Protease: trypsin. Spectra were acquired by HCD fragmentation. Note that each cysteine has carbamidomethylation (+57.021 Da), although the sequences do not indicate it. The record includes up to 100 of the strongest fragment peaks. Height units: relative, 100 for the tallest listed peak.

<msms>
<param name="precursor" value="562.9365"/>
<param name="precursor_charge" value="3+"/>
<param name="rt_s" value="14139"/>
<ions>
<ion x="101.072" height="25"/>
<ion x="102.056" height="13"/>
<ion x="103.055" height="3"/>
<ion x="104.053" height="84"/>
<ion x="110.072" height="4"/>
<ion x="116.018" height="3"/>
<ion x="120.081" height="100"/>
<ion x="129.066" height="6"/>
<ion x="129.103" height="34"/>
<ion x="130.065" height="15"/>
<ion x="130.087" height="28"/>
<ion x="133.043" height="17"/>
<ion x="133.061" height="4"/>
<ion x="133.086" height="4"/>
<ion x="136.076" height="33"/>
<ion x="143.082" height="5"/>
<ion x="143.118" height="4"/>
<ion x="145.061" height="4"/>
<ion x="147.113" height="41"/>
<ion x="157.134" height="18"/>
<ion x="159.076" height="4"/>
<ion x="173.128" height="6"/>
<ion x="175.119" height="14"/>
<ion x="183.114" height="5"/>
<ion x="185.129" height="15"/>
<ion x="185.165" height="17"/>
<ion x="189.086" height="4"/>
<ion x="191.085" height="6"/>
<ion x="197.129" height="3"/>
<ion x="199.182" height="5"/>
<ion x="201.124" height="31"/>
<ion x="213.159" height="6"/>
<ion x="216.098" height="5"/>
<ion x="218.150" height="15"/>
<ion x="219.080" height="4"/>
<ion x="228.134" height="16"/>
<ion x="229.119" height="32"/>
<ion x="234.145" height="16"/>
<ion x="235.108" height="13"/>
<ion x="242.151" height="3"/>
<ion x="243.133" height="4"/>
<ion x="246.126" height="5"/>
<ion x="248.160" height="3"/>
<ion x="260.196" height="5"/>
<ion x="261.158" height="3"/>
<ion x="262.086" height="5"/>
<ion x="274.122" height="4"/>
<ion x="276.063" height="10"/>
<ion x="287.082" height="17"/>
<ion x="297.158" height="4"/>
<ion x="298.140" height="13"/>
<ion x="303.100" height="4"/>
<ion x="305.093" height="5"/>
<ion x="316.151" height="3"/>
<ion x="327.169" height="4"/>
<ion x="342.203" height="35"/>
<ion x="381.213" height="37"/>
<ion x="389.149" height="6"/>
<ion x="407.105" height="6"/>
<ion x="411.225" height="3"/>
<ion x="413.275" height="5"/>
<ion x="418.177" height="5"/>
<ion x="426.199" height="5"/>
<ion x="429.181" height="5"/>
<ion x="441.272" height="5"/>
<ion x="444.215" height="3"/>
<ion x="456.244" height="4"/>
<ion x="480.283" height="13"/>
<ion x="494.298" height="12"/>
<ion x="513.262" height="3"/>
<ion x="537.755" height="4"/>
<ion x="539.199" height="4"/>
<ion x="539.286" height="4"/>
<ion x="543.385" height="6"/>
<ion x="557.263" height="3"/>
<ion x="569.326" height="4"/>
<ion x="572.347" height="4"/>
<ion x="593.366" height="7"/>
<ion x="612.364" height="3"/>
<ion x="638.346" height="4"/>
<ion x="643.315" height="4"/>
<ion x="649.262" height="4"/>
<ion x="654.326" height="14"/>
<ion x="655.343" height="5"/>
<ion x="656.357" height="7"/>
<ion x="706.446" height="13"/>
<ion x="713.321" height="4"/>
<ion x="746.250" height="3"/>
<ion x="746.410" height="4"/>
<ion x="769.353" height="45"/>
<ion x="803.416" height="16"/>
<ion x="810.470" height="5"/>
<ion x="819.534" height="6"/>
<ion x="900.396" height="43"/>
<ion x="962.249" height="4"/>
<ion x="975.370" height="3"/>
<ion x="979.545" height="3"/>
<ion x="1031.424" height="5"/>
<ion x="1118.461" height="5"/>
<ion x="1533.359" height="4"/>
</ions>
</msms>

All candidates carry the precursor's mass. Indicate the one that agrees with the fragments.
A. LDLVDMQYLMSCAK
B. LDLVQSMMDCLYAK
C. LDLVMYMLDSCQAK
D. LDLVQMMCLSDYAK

Option B: LDLVQSMMDCLYAK.

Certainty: 99%
Fragment matches: 101.072 Imm-Q, 104.053 Imm-M, 129.103 y1-H2O, 130.087 y1-NH3, 133.043 Imm-C(cam), 136.076 Imm-Y, 147.113 y1, 185.165 int LV-CO, 191.085 int SM-CO, 201.124 a2, 213.159 int LV, 216.098 int QS, 218.150 y2, 219.080 int SM, 228.134 int VQ, 229.119 b2, 235.108 int YA, 246.126 int CL-CO, 274.122 int CL, 276.063 int DC, 342.203 b3, 381.213 y3, 389.149 int DCL, 407.105 int MDC, 413.275 a4, 441.272 b4, 456.244 int DLVQ, 494.298 y4, 557.263 parent-NH3^3+, 569.326 b5, 638.346 b6-H2O, 654.326 y5, 656.357 b6, 769.353 y6, 900.396 y7, 1031.424 y8, 1118.461 y9